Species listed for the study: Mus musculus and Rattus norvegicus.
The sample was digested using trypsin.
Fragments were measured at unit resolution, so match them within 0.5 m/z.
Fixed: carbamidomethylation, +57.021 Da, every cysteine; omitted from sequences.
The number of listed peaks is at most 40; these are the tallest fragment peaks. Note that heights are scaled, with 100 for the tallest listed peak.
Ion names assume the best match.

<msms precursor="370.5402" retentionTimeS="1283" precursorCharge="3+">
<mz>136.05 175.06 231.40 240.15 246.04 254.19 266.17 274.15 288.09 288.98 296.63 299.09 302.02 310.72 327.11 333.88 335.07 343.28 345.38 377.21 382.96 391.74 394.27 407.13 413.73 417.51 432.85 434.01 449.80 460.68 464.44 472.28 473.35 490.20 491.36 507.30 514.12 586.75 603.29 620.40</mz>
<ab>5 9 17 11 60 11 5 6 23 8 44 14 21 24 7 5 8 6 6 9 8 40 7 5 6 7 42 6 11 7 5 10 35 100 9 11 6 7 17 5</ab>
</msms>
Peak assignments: 175.06 = y1 +R | 246.04 = y2 +A | 490.20 = y4 +ED | 603.29 = y5 +L | 266.17 = b2 +KH | 394.27 = b3 +Q | 507.30 = b4 +L | 254.19 = b4++ | 620.40 = b5 +L | 310.72 = b5++ | 432.85 = b7++ +ED | 413.73 = y7-H2O++ | 377.21 = b3-NH3
Best candidate: KHQLLEDAR
ID confidence: secure
Modifications: none
Elemental formula: C47H80N16O15
Calculated monoisotopic mass: 1108.5989 Da
Mass error: -0.1 ppm
Intensity explained: 47%
Backbone bonds with an ion: 6 of 8
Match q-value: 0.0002
Measured neutral mass: 1108.599 Da
Order not fixed by the main ion series: K1-H2, E6-D7